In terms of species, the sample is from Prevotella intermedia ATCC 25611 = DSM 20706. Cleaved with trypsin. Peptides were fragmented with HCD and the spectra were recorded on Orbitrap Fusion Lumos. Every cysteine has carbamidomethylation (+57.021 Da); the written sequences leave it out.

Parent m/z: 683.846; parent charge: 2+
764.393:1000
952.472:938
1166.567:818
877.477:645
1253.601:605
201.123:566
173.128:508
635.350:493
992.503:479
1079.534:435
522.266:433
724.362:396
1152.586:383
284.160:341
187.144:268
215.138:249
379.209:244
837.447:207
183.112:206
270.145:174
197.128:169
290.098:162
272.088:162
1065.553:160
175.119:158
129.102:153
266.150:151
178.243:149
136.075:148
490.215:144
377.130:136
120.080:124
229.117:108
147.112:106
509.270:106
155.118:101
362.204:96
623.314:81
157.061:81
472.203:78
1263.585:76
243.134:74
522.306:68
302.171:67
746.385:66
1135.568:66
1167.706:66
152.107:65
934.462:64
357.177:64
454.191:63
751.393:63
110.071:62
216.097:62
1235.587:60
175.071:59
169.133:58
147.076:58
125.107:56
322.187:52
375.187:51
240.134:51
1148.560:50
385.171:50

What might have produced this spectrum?
LSSSDIEIE[+14.0157]GFR 0.90

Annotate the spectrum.
  120.08 Imm-F
  147.08 int. SS-CO
  157.06 int. SS-H2O
  173.13 a2
  175.07 int. SS
  175.12 y1
  183.11 b2-H2O
  201.12 b2
  215.14 int. IE-CO
  229.12 int. DI
  243.13 int. IE
  270.15 b3-H2O
  272.09 int. SSD-H2O
  290.10 int. SSD
  322.19 y2
  357.18 b4-H2O
  375.19 b4
  377.13 int. SSSD
  379.21 y3
  472.20 b5-H2O
  490.22 b5
  522.27 y4
  635.35 y5
  746.39 y6-H2O
  764.39 y6
  877.48 y7
  992.50 y8
  1079.53 y9
  1148.56 y10-H2O
  1166.57 y10
  1235.59 y11-H2O
  1253.60 y11

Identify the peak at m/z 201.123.
At m/z 201.123: b2, corresponding to the first 2 residues (LS), charge 1+.

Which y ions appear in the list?
y1, y2, y3, y4, y5, y6, y7, y8, y9, y10 and y11.

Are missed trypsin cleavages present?
No, none.

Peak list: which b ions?
b2, b4 and b5.